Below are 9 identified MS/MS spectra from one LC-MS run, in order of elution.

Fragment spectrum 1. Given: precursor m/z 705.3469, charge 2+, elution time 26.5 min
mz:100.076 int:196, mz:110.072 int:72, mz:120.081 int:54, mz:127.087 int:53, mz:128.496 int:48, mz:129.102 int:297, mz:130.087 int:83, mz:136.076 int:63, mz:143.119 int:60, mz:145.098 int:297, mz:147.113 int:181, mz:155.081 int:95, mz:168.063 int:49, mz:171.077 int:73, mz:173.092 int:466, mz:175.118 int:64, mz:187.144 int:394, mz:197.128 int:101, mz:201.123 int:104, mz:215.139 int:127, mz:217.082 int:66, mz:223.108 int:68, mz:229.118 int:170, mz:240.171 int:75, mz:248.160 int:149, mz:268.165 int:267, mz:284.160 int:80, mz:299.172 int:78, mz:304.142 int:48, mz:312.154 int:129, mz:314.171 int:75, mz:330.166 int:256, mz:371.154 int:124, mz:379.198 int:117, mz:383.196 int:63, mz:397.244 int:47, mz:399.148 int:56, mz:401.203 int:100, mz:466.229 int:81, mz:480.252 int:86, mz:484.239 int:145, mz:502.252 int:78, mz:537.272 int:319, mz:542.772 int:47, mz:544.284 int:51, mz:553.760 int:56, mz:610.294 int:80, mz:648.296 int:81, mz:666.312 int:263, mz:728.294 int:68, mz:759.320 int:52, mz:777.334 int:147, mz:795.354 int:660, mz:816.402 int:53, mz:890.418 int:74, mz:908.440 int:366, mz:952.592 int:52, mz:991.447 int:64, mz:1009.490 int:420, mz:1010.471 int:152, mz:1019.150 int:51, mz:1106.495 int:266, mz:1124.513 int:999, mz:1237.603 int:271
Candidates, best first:
1. ATIDTIEEGTMTK | firm
Molecular formula: C58H100N14O24S
Matched peaks:
mz:100.076 int:196 none, mz:110.072 int:72 none, mz:120.081 int:54 none, mz:127.087 int:53 none, mz:128.496 int:48 none, mz:129.102 int:297 y1-18, mz:130.087 int:83 y1-17, mz:136.076 int:63 none, mz:143.119 int:60 none, mz:145.098 int:297 a2, mz:147.113 int:181 y1, mz:155.081 int:95 b2-18, mz:168.063 int:49 none, mz:171.077 int:73 none, mz:173.092 int:466 b2, mz:175.118 int:64 none, mz:187.144 int:394 int. TI-28, mz:197.128 int:101 int. TI-18, mz:201.123 int:104 int. ID-28, mz:215.139 int:127 int. TI, mz:217.082 int:66 int. DT, mz:223.108 int:68 none, mz:229.118 int:170 int. ID, mz:240.171 int:75 none, mz:248.160 int:149 y2, mz:268.165 int:267 b3-18, mz:284.160 int:80 none, mz:299.172 int:78 none, mz:304.142 int:48 none, mz:312.154 int:129 int. TID-18, mz:314.171 int:75 none, mz:330.166 int:256 int. TID, mz:371.154 int:124 none, mz:379.198 int:117 y3, mz:383.196 int:63 b4-18, mz:397.244 int:47 none, mz:399.148 int:56 none, mz:401.203 int:100 b4, mz:466.229 int:81 none, mz:480.252 int:86 y4, mz:484.239 int:145 b5-18, mz:502.252 int:78 b5, mz:537.272 int:319 y5, mz:542.772 int:47 none, mz:544.284 int:51 none, mz:553.760 int:56 y10-18^2+, mz:610.294 int:80 y11-18^2+, mz:648.296 int:81 y6-18, mz:666.312 int:263 y6, mz:728.294 int:68 none, mz:759.320 int:52 none, mz:777.334 int:147 none, mz:795.354 int:660 y7, mz:816.402 int:53 none, mz:890.418 int:74 y8-18, mz:908.440 int:366 y8, mz:952.592 int:52 none, mz:991.447 int:64 none, mz:1009.490 int:420 y9, mz:1010.471 int:152 none, mz:1019.150 int:51 none, mz:1106.495 int:266 y10-18, mz:1124.513 int:999 y10, mz:1237.603 int:271 y11

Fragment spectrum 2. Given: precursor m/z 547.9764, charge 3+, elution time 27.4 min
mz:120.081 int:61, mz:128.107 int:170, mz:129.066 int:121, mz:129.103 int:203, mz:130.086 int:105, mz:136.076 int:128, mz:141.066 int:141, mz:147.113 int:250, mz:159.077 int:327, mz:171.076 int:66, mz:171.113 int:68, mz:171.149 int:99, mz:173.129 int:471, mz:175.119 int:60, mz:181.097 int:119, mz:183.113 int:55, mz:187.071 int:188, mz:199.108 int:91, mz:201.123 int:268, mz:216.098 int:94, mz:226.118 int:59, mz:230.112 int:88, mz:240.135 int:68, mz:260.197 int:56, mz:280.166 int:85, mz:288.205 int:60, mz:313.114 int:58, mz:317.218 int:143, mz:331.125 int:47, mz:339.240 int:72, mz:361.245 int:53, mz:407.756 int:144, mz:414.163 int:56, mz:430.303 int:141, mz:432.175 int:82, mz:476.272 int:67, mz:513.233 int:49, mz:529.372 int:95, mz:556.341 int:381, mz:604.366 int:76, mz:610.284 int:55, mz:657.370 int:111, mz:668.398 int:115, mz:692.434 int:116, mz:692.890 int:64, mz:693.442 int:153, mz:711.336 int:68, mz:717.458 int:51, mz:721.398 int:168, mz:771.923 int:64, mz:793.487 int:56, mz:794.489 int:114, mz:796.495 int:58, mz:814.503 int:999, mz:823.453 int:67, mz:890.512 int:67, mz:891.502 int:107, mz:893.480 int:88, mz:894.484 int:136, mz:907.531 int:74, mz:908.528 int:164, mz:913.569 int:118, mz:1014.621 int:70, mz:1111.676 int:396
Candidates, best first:
1. VTGASDPTVPLKDTLK | firm
Molecular formula: C72H124N18O25
Matched peaks:
mz:120.081 int:61 none, mz:128.107 int:170 none, mz:129.066 int:121 int. GA, mz:129.103 int:203 y1-18, mz:130.086 int:105 y1-17, mz:136.076 int:128 none, mz:141.066 int:141 int. TG-18, mz:147.113 int:250 y1, mz:159.077 int:327 int. TG, mz:171.076 int:66 none, mz:171.113 int:68 int. PT-28, mz:171.149 int:99 none, mz:173.129 int:471 a2, mz:175.119 int:60 none, mz:181.097 int:119 int. PT-18, mz:183.113 int:55 b2-18, mz:187.071 int:188 none, mz:199.108 int:91 int. PT, mz:201.123 int:268 b2, mz:216.098 int:94 int. GAS, mz:226.118 int:59 none, mz:230.112 int:88 int. TGA, mz:240.135 int:68 b3-18, mz:260.197 int:56 y2, mz:280.166 int:85 none, mz:288.205 int:60 none, mz:313.114 int:58 none, mz:317.218 int:143 none, mz:331.125 int:47 int. GASD, mz:339.240 int:72 int. PLK, mz:361.245 int:53 y3, mz:407.756 int:144 y7^2+, mz:414.163 int:56 none, mz:430.303 int:141 none, mz:432.175 int:82 none, mz:476.272 int:67 y4, mz:513.233 int:49 b6-18, mz:529.372 int:95 none, mz:556.341 int:381 y10^2+, mz:604.366 int:76 y5, mz:610.284 int:55 b7-18, mz:657.370 int:111 y12^2+, mz:668.398 int:115 int. PLKDTL, mz:692.434 int:116 none, mz:692.890 int:64 y13^2+, mz:693.442 int:153 none, mz:711.336 int:68 b8-18, mz:717.458 int:51 y6, mz:721.398 int:168 y14^2+, mz:771.923 int:64 y15^2+, mz:793.487 int:56 none, mz:794.489 int:114 none, mz:796.495 int:58 y7-18, mz:814.503 int:999 y7, mz:823.453 int:67 none, mz:890.512 int:67 none, mz:891.502 int:107 none, mz:893.480 int:88 none, mz:894.484 int:136 none, mz:907.531 int:74 none, mz:908.528 int:164 none, mz:913.569 int:118 y8, mz:1014.621 int:70 y9, mz:1111.676 int:396 y10

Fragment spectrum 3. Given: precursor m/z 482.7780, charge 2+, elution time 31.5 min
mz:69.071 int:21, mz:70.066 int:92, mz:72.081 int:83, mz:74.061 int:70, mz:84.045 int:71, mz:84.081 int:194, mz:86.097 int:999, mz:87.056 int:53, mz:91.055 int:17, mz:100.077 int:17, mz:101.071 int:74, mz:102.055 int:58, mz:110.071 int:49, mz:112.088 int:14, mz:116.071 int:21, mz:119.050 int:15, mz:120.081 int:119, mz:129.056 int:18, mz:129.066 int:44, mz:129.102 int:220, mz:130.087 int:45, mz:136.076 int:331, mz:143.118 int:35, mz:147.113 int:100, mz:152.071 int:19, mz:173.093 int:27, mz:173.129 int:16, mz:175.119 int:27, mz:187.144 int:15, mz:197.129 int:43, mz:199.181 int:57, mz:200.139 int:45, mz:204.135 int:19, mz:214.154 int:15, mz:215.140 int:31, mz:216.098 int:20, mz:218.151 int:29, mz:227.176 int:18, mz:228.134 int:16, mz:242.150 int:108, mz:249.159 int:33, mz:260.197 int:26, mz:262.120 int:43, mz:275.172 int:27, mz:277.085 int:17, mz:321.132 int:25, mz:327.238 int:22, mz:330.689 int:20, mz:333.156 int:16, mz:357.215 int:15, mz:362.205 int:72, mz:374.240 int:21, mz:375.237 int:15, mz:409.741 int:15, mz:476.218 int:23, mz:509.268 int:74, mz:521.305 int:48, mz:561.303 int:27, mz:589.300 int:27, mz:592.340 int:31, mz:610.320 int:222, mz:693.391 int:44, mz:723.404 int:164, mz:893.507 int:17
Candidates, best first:
1. AGLLTFSGAK | firm
Molecular formula: C44H73N11O13
Matched peaks:
mz:69.071 int:21 none, mz:70.066 int:92 none, mz:72.081 int:83 none, mz:74.061 int:70 Imm-T, mz:84.045 int:71 none, mz:84.081 int:194 Imm-K-17, mz:86.097 int:999 Imm-L/I, mz:87.056 int:53 none, mz:91.055 int:17 none, mz:100.077 int:17 none, mz:101.071 int:74 a2, mz:102.055 int:58 none, mz:110.071 int:49 none, mz:112.088 int:14 none, mz:116.071 int:21 none, mz:119.050 int:15 none, mz:120.081 int:119 Imm-F, mz:129.056 int:18 none, mz:129.066 int:44 b2, mz:129.102 int:220 y1-18, mz:130.087 int:45 y1-17, mz:136.076 int:331 none, mz:143.118 int:35 none, mz:147.113 int:100 y1, mz:152.071 int:19 none, mz:173.093 int:27 none, mz:173.129 int:16 none, mz:175.119 int:27 none, mz:187.144 int:15 int. LT-28, mz:197.129 int:43 int. LT-18, mz:199.181 int:57 int. LL-28, mz:200.139 int:45 none, mz:204.135 int:19 none, mz:214.154 int:15 a3, mz:215.140 int:31 int. LT, mz:216.098 int:20 int. SGA, mz:218.151 int:29 y2, mz:227.176 int:18 int. LL, mz:228.134 int:16 none, mz:242.150 int:108 b3, mz:249.159 int:33 none, mz:260.197 int:26 none, mz:262.120 int:43 none, mz:275.172 int:27 y3, mz:277.085 int:17 none, mz:321.132 int:25 none, mz:327.238 int:22 none, mz:330.689 int:20 none, mz:333.156 int:16 none, mz:357.215 int:15 none, mz:362.205 int:72 y4, mz:374.240 int:21 none, mz:375.237 int:15 none, mz:409.741 int:15 y8-18^2+, mz:476.218 int:23 none, mz:509.268 int:74 y5, mz:521.305 int:48 none, mz:561.303 int:27 none, mz:589.300 int:27 none, mz:592.340 int:31 none, mz:610.320 int:222 y6, mz:693.391 int:44 none, mz:723.404 int:164 y7, mz:893.507 int:17 y9
Probably co-isolated: AKEM[+15.9949]IYTAFNIK, charge 3, m/z 482.26; its peaks: b2 200.14, y2 260.20, y3 374.24, b4 476.22, y4 521.31, b5 589.30, y6 693.39

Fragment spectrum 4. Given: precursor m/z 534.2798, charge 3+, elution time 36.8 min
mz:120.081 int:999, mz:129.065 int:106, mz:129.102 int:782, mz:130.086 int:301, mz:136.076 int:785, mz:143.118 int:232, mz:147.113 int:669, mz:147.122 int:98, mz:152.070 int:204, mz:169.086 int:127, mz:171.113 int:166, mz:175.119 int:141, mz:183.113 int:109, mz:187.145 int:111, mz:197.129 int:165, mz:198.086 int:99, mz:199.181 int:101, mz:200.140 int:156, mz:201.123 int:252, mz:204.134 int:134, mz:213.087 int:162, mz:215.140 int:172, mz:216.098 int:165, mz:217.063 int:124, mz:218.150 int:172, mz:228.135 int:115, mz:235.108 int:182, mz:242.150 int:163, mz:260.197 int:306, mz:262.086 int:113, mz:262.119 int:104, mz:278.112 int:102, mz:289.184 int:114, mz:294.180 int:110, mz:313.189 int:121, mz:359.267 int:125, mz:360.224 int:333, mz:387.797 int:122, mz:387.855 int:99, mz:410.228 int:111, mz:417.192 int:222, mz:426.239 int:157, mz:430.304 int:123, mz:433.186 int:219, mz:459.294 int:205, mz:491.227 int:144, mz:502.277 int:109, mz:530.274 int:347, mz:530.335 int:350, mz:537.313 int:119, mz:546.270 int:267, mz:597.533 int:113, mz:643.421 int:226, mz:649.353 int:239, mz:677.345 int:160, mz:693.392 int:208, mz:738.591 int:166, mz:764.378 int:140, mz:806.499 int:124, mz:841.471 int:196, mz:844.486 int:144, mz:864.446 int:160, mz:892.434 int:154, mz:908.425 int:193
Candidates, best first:
1. RM[+15.9949]ELFSQYAVAAAK | firm
Molecular formula: C71H113N19O21S
Matched peaks:
mz:120.081 int:999 Imm-F, mz:129.065 int:106 none, mz:129.102 int:782 y1-18, mz:130.086 int:301 y1-17, mz:136.076 int:785 Imm-Y, mz:143.118 int:232 int. AV-28, mz:147.113 int:669 y1, mz:147.122 int:98 none, mz:152.070 int:204 none, mz:169.086 int:127 none, mz:171.113 int:166 int. AV, mz:175.119 int:141 none, mz:183.113 int:109 none, mz:187.145 int:111 none, mz:197.129 int:165 none, mz:198.086 int:99 int. SQ-18, mz:199.181 int:101 none, mz:200.140 int:156 y2-18, mz:201.123 int:252 y2-17, mz:204.134 int:134 none, mz:213.087 int:162 none, mz:215.140 int:172 none, mz:216.098 int:165 int. SQ, mz:217.063 int:124 none, mz:218.150 int:172 y2, mz:228.135 int:115 none, mz:235.108 int:182 int. FS, mz:242.150 int:163 int. AVA, mz:260.197 int:306 none, mz:262.086 int:113 none, mz:262.119 int:104 none, mz:278.112 int:102 none, mz:289.184 int:114 y3, mz:294.180 int:110 none, mz:313.189 int:121 int. AVAA, mz:359.267 int:125 none, mz:360.224 int:333 y4, mz:387.797 int:122 none, mz:387.855 int:99 none, mz:410.228 int:111 none, mz:417.192 int:222 none, mz:426.239 int:157 none, mz:430.304 int:123 none, mz:433.186 int:219 b3, mz:459.294 int:205 y5, mz:491.227 int:144 none, mz:502.277 int:109 none, mz:530.274 int:347 none, mz:530.335 int:350 y6, mz:537.313 int:119 none, mz:546.270 int:267 b4, mz:597.533 int:113 none, mz:643.421 int:226 none, mz:649.353 int:239 none, mz:677.345 int:160 none, mz:693.392 int:208 y7, mz:738.591 int:166 none, mz:764.378 int:140 none, mz:806.499 int:124 none, mz:841.471 int:196 none, mz:844.486 int:144 none, mz:864.446 int:160 none, mz:892.434 int:154 none, mz:908.425 int:193 b7

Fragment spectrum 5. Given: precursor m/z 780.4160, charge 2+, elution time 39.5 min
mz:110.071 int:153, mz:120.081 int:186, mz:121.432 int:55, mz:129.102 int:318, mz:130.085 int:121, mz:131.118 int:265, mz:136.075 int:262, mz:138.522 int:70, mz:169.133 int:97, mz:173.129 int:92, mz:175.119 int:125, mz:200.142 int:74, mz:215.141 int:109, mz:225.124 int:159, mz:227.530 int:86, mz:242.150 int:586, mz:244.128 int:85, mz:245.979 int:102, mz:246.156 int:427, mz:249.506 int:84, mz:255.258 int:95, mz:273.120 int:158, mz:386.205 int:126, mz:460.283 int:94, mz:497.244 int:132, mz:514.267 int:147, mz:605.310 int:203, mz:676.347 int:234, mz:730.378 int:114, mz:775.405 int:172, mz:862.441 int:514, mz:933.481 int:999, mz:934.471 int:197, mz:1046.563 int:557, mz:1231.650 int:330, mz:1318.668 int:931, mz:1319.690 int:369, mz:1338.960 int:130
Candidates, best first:
1. LQSGQIASVALMDAR | firm
Molecular formula: C65H114N20O22S
Matched peaks:
mz:110.071 int:153 none, mz:120.081 int:186 none, mz:121.432 int:55 none, mz:129.102 int:318 none, mz:130.085 int:121 none, mz:131.118 int:265 none, mz:136.075 int:262 none, mz:138.522 int:70 none, mz:169.133 int:97 none, mz:173.129 int:92 none, mz:175.119 int:125 y1, mz:200.142 int:74 none, mz:215.141 int:109 none, mz:225.124 int:159 b2-17, mz:227.530 int:86 none, mz:242.150 int:586 b2, mz:244.128 int:85 none, mz:245.979 int:102 none, mz:246.156 int:427 y2, mz:249.506 int:84 none, mz:255.258 int:95 none, mz:273.120 int:158 int. QSG, mz:386.205 int:126 b4, mz:460.283 int:94 none, mz:497.244 int:132 b5-17, mz:514.267 int:147 b5, mz:605.310 int:203 y5, mz:676.347 int:234 y6, mz:730.378 int:114 none, mz:775.405 int:172 y7, mz:862.441 int:514 y8, mz:933.481 int:999 y9, mz:934.471 int:197 none, mz:1046.563 int:557 y10, mz:1231.650 int:330 y12, mz:1318.668 int:931 y13, mz:1319.690 int:369 none, mz:1338.960 int:130 none

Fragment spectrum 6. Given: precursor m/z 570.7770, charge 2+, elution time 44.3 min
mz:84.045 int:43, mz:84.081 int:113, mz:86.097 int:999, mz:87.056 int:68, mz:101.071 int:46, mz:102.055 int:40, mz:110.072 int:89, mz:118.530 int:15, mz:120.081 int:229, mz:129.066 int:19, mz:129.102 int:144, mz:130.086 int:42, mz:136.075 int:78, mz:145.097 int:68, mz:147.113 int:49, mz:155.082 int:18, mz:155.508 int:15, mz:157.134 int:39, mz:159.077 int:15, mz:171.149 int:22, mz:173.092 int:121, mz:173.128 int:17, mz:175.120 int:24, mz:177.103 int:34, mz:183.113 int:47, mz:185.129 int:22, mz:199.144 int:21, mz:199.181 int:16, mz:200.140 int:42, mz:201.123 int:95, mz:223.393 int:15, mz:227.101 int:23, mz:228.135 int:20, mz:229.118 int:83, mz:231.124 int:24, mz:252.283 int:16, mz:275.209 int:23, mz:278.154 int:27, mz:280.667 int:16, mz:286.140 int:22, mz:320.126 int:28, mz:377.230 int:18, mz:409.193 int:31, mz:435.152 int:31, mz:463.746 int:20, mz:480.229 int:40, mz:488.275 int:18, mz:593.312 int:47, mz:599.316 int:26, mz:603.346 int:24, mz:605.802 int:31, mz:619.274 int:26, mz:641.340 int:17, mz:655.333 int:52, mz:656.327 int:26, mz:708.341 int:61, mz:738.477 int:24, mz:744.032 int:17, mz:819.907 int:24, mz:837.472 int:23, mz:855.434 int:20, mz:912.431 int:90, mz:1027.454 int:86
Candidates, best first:
1. IDGFDIAMMK | firm
Molecular formula: C50H81N11O15S2
Matched peaks:
mz:84.045 int:43 none, mz:84.081 int:113 Imm-K-17, mz:86.097 int:999 Imm-L/I, mz:87.056 int:68 none, mz:101.071 int:46 none, mz:102.055 int:40 none, mz:110.072 int:89 none, mz:118.530 int:15 none, mz:120.081 int:229 Imm-F, mz:129.066 int:19 none, mz:129.102 int:144 y1-18, mz:130.086 int:42 y1-17, mz:136.075 int:78 none, mz:145.097 int:68 none, mz:147.113 int:49 y1, mz:155.082 int:18 none, mz:155.508 int:15 none, mz:157.134 int:39 int. IA-28, mz:159.077 int:15 none, mz:171.149 int:22 none, mz:173.092 int:121 none, mz:173.128 int:17 none, mz:175.120 int:24 none, mz:177.103 int:34 none, mz:183.113 int:47 none, mz:185.129 int:22 int. IA, mz:199.144 int:21 none, mz:199.181 int:16 none, mz:200.140 int:42 none, mz:201.123 int:95 a2, mz:223.393 int:15 none, mz:227.101 int:23 none, mz:228.135 int:20 none, mz:229.118 int:83 b2, mz:231.124 int:24 none, mz:252.283 int:16 none, mz:275.209 int:23 none, mz:278.154 int:27 y2, mz:280.667 int:16 none, mz:286.140 int:22 b3, mz:320.126 int:28 int. DGF, mz:377.230 int:18 none, mz:409.193 int:31 y3, mz:435.152 int:31 int. DGFD, mz:463.746 int:20 none, mz:480.229 int:40 y4, mz:488.275 int:18 none, mz:593.312 int:47 y5, mz:599.316 int:26 none, mz:603.346 int:24 none, mz:605.802 int:31 none, mz:619.274 int:26 none, mz:641.340 int:17 none, mz:655.333 int:52 none, mz:656.327 int:26 none, mz:708.341 int:61 y6, mz:738.477 int:24 none, mz:744.032 int:17 none, mz:819.907 int:24 none, mz:837.472 int:23 none, mz:855.434 int:20 none, mz:912.431 int:90 y8, mz:1027.454 int:86 y9

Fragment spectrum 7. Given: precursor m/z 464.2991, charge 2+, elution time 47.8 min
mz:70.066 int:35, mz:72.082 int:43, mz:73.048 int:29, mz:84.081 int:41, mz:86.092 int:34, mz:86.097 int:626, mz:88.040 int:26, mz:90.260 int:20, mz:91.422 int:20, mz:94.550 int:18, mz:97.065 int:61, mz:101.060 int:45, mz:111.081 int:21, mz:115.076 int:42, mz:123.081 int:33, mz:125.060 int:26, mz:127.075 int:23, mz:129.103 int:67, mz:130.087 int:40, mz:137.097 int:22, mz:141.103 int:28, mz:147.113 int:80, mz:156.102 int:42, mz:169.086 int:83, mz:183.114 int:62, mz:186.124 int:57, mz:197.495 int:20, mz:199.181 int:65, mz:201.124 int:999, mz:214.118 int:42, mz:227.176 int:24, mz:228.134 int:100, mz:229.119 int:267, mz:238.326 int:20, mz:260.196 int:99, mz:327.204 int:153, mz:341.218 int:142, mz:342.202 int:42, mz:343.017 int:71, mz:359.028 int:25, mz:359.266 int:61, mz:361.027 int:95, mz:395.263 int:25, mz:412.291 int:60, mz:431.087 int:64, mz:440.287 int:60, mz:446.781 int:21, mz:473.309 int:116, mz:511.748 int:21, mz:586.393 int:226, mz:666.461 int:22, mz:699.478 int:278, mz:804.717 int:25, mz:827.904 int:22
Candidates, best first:
1. DLLLNVLK | firm
Molecular formula: C43H78N10O12
Matched peaks:
mz:70.066 int:35 none, mz:72.082 int:43 Imm-V, mz:73.048 int:29 none, mz:84.081 int:41 Imm-K-17, mz:86.092 int:34 none, mz:86.097 int:626 Imm-L/I, mz:88.040 int:26 a1, mz:90.260 int:20 none, mz:91.422 int:20 none, mz:94.550 int:18 none, mz:97.065 int:61 none, mz:101.060 int:45 none, mz:111.081 int:21 none, mz:115.076 int:42 none, mz:123.081 int:33 none, mz:125.060 int:26 none, mz:127.075 int:23 none, mz:129.103 int:67 y1-18, mz:130.087 int:40 y1-17, mz:137.097 int:22 none, mz:141.103 int:28 none, mz:147.113 int:80 y1, mz:156.102 int:42 none, mz:169.086 int:83 none, mz:183.114 int:62 none, mz:186.124 int:57 int. NV-28, mz:197.495 int:20 none, mz:199.181 int:65 int. LL-28, mz:201.124 int:999 a2, mz:214.118 int:42 int. NV, mz:227.176 int:24 int. LL, mz:228.134 int:100 int. LN, mz:229.119 int:267 b2, mz:238.326 int:20 none, mz:260.196 int:99 y2, mz:327.204 int:153 int. LNV, mz:341.218 int:142 int. LLN, mz:342.202 int:42 b3, mz:343.017 int:71 none, mz:359.028 int:25 none, mz:359.266 int:61 y3, mz:361.027 int:95 none, mz:395.263 int:25 none, mz:412.291 int:60 none, mz:431.087 int:64 none, mz:440.287 int:60 int. LLNV, mz:446.781 int:21 none, mz:473.309 int:116 y4, mz:511.748 int:21 none, mz:586.393 int:226 y5, mz:666.461 int:22 none, mz:699.478 int:278 y6, mz:804.717 int:25 none, mz:827.904 int:22 none

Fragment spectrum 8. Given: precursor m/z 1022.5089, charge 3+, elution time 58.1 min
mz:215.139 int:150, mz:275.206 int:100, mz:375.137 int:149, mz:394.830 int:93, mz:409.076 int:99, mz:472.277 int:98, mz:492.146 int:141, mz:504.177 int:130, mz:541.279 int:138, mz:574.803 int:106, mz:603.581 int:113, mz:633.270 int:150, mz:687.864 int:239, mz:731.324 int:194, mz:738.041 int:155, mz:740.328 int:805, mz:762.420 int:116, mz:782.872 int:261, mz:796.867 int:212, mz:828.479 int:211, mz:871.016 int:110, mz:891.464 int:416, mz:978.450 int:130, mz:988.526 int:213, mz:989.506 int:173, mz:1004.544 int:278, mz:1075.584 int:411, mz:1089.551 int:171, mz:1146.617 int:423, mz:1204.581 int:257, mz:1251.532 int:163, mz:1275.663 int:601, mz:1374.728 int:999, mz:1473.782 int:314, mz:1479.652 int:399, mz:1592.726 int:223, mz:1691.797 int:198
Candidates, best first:
1. ITTGVKDIC[+57.0215]TDC[+57.0215]DLVVEAAIENMEIKK | good
Molecular formula: C129H221N33O46S3
Matched peaks:
mz:215.139 int:150 b2, mz:275.206 int:100 y2, mz:375.137 int:149 none, mz:394.830 int:93 none, mz:409.076 int:99 none, mz:472.277 int:98 b5, mz:492.146 int:141 none, mz:504.177 int:130 int. DC[+57.0215]DL, mz:541.279 int:138 none, mz:574.803 int:106 none, mz:603.581 int:113 none, mz:633.270 int:150 none, mz:687.864 int:239 y12^2+, mz:731.324 int:194 b13-18^2+, mz:738.041 int:155 none, mz:740.328 int:805 b13^2+, mz:762.420 int:116 y6, mz:782.872 int:261 none, mz:796.867 int:212 b14^2+, mz:828.479 int:211 b8, mz:871.016 int:110 none, mz:891.464 int:416 y7, mz:978.450 int:130 none, mz:988.526 int:213 b9, mz:989.506 int:173 none, mz:1004.544 int:278 y8, mz:1075.584 int:411 y9, mz:1089.551 int:171 b10, mz:1146.617 int:423 y10, mz:1204.581 int:257 b11, mz:1251.532 int:163 none, mz:1275.663 int:601 y11, mz:1374.728 int:999 y12, mz:1473.782 int:314 y13, mz:1479.652 int:399 b13, mz:1592.726 int:223 b14, mz:1691.797 int:198 b15

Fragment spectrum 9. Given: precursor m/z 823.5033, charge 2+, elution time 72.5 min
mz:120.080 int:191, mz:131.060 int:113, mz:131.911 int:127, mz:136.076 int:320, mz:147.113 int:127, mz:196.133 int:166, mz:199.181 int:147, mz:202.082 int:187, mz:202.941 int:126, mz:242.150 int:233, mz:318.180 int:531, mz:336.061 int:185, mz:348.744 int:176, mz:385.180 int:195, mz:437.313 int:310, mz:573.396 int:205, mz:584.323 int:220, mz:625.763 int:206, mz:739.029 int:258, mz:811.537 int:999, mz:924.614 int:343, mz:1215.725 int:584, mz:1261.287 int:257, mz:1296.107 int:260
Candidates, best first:
1. FGILYQLPILIVEK | good
Molecular formula: C82H132N16O19
Matched peaks:
mz:120.080 int:191 Imm-F, mz:131.060 int:113 none, mz:131.911 int:127 none, mz:136.076 int:320 Imm-Y, mz:147.113 int:127 y1, mz:196.133 int:166 none, mz:199.181 int:147 none, mz:202.082 int:187 none, mz:202.941 int:126 none, mz:242.150 int:233 int. QL, mz:318.180 int:531 b3, mz:336.061 int:185 none, mz:348.744 int:176 none, mz:385.180 int:195 none, mz:437.313 int:310 int. LPIL, mz:573.396 int:205 none, mz:584.323 int:220 none, mz:625.763 int:206 none, mz:739.029 int:258 none, mz:811.537 int:999 y7, mz:924.614 int:343 y8, mz:1215.725 int:584 y10, mz:1261.287 int:257 none, mz:1296.107 int:260 none

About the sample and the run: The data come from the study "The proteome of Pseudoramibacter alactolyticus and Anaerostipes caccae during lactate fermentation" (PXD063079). Species in the dataset: Anaerostipes caccae and Pseudoramibacter alactolyticus. Recorded for this sample: material: cells; time: mid-exponential phase. Enzymatic digestion was performed using trypsin. The mass spectrometer used was Q Exactive, with HCD as the fragmentation method.